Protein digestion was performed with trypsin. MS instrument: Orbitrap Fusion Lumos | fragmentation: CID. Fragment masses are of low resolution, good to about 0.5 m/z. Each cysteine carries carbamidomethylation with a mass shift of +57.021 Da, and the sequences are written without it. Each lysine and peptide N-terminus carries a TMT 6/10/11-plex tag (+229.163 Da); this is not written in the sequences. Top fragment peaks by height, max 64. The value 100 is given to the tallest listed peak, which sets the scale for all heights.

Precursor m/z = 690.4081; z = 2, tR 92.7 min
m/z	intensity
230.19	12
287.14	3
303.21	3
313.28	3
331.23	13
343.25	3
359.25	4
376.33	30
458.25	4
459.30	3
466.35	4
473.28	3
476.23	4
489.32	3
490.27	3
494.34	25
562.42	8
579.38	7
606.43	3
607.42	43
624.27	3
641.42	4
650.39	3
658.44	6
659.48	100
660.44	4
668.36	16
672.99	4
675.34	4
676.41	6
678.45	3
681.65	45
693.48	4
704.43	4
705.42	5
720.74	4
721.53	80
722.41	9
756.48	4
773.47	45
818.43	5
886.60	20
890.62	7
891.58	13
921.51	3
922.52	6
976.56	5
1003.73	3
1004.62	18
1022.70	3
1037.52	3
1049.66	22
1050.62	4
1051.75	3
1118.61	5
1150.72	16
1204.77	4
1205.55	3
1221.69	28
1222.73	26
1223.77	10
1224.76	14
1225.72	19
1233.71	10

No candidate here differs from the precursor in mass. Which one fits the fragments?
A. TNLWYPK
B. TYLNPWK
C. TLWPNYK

It's B: TYLNPWK.

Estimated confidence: confident
Fragment ions: 376.33 = y1+, 562.42 = y2+, 659.48 = y3+, 773.47 = y4+, 886.60 = y5+, 1049.66 = y6+, 331.23 = b1+, 494.34 = b2+, 607.42 = b3+, 721.53 = b4+, 818.43 = b5+, 1004.62 = b6+, 359.25 = y1-NH3+, 641.42 = y3-H2O+, 756.48 = y4-NH3+, 476.23 = b2-H2O+, 704.43 = b4-NH3+, 303.21 = a1+, 466.35 = a2+, 579.38 = a3+, 693.48 = a4+, 976.56 = a6+, 681.65 = p-H2O++, 660.44 = y3+ M+1, 722.41 = b4+ M+1, 1050.62 = y6+ M+1